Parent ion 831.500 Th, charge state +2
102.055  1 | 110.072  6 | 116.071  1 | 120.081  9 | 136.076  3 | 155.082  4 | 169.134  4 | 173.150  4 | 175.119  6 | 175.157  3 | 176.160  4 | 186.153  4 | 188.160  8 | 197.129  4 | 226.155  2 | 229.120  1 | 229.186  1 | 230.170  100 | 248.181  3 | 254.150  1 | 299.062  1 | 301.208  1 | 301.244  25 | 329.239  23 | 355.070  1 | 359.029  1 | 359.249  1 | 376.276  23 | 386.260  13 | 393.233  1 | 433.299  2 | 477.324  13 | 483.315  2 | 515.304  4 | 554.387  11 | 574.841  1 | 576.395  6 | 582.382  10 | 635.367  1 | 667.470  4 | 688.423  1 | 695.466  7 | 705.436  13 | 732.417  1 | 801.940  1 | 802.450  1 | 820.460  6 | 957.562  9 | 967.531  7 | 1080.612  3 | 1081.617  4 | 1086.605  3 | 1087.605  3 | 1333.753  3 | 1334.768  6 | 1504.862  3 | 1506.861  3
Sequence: [TMT6plex]-VGPVIFDEVTK[TMT6plex]
Assignment confidence: almost certain
Other possibilities: none
PTMs: a TMT 6/10/11-plex tag on the N-terminus and a TMT 6/10/11-plex tag on K11; Explained intensity: 80%; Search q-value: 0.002; Source protein: Titin (Ttn, A2ASS6); Residues: 18705-18715; Neutral mass: 1660.985 Da; Specificity: one end was not made by the enzyme; Residues whose order the peaks leave open: none
Explained peaks: 102.055 [Imm-E] | 120.081 [Imm-F] | 155.082 [int. GP] | 169.134 [int. PV-CO] | 197.129 [int. PV] | 229.120 [int. EV] | 230.170 [whole tag] | 254.150 [int. GPV] | 301.244 [a1] | 329.239 [b1] | 359.249 [y1-NH3] | 376.276 [y1] | 386.260 [b2] | 477.324 [y2] | 483.315 [b3] | 554.387 [a4] | 576.395 [y3] | 582.382 [b4] | 667.470 [a5] | 695.466 [b5] | 705.436 [y4] | 802.450 [y5-H2O] | 820.460 [y5] | 957.562 [b7] | 967.531 [y6] | 1080.612 [y7] | 1081.617 [y7 isotope] | 1086.605 [b8] | 1087.605 [b8 isotope] | 1333.753 [y10]

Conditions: The sample originates from Mus musculus. Experimental condition: strain: C57BL/6 background; material: tibialis anterior muscle; health: mixed: healthy and Duchenne muscular dystrophy models; time: 80 weeks of age; multiplexed genotypes: wild type, mdx, mdx52 (3 mice each); fraction: IEF fraction 45. Proteins were proteolysed with trypsin. Acquisition details: instrument Q Exactive, fragmentation HCD.